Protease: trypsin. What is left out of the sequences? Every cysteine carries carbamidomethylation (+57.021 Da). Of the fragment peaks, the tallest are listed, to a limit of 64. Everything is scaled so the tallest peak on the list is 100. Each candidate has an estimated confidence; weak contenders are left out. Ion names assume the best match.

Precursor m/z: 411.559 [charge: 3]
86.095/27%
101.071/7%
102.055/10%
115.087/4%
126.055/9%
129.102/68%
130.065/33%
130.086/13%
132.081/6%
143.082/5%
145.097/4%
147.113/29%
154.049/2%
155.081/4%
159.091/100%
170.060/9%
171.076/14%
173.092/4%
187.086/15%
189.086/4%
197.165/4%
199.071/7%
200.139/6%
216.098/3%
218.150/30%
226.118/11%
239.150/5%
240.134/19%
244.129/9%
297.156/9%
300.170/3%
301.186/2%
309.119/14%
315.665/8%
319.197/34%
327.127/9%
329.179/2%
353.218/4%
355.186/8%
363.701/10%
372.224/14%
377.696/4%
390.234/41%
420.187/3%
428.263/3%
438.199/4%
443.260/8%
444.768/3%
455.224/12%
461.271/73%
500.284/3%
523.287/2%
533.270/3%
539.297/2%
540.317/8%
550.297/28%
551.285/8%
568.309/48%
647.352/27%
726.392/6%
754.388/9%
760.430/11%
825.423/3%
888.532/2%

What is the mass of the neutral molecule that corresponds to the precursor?
Result 1231.655 Da; calc: (m/z − 1.00728) × 3.

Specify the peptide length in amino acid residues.
Peptide length = 11 residues.

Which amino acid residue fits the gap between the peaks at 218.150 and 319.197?
A residue mass of 101.048, that of threonine (T), matches the observed gap of 101.047.

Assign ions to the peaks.
147.113 [y1], 218.150 [y2], 319.197 [y3], 390.234 [y4], 461.271 [y5], 647.352 [y6], 760.430 [y7], 888.532 [y8], 444.768 [y8²⁺], 129.102 [y1-H2O], 130.086 [y1-NH3], 200.139 [y2-H2O], 301.186 [y3-H2O], 372.224 [y4-H2O], 443.260 [y5-H2O], 315.665 [y6-NH3²⁺], 500.284 [y9-NH3²⁺], 199.071 [b2-H2O], 327.127 [b3-H2O], 455.224 [b4-H2O], 568.309 [b5-H2O], 754.388 [b6-H2O], 377.696 [b6-H2O²⁺], 825.423 [b7-H2O], 102.055 [a1], 189.086 [a2], 115.087 [AA-CO internal], 143.082 [AA internal], 145.097 [AT-CO internal], 155.081 [AT-H2O internal], 173.092 [AT internal], 216.098 [SQ internal], 226.118 [AAT-H2O internal], 244.129 [AAT internal], 300.170 [LW internal], 428.263 [KLW internal], 86.095 [imm L/I], 101.071 [imm Q], 159.091 [imm W]

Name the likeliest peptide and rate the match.
ESQKLWAATAK
Conf.: confident, 99%